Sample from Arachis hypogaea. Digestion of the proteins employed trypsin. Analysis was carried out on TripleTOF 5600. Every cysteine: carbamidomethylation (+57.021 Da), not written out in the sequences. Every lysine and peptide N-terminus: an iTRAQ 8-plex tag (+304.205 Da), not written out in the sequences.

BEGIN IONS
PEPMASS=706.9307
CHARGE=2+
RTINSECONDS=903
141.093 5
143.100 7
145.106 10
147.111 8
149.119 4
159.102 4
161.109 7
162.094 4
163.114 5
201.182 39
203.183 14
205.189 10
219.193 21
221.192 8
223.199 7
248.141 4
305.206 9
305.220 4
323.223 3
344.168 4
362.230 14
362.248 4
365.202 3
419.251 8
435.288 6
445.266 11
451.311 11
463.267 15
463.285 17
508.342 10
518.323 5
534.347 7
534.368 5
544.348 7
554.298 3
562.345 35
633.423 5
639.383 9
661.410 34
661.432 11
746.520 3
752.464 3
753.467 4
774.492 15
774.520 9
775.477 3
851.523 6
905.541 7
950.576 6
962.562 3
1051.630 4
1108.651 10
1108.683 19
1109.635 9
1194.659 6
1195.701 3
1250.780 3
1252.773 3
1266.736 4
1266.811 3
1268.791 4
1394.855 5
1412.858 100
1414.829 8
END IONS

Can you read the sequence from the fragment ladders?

Precursor at m/z 706.9307 and 2+, hence neutral mass 1411.847 Da.

Here is the y series, read from the C-terminus and starting from water plus a proton (19.018):
y1 451.311: +432.293 = K(+304.21)
y2 508.342: +57.031 = G
y3 639.383: +131.041 = M
y4 752.464: +113.081 = L/I
y5 851.523: +99.059 = V
y6 950.576: +99.053 = V
y7 1051.630: +101.054 = T
Remainder from the last y ion to MH+: 361.22 = G with the terminal +304.21

b series from the N-terminal end, starting value H+ (1.007):
b1 362.230: +361.223 = G with the terminal +304.21
b2 463.285: +101.055 = T
b3 562.345: +99.060 = V
b4 661.410: +99.065 = V
b5 774.492: +113.082 = L/I
b6 905.541: +131.049 = M
b7 962.562: +57.021 = G
From the last b ion to the whole peptide (MH+ - H2O): 432.28 = K(+304.21)

GTVVLMGK, calculated mass 1411.868 Da, is the peptide that was matched. The mass differences alone cannot distinguish L from I.

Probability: 99%
Annotation: y(1) = 451.311; y(2) = 508.342; y(3) = 639.383; y(4) = 752.464; y(5) = 851.523; y(6) = 950.576; y(7) = 1051.630; b(1) = 362.230; b(2) = 463.285; b(3) = 562.345; b(4) = 661.410; b(5) = 774.492; b(6) = 905.541; b(7) = 962.562; b(2)-H2O = 445.266; b(3)-H2O = 544.348; a(2) = 435.288; a(3) = 534.347; precursor = 1412.858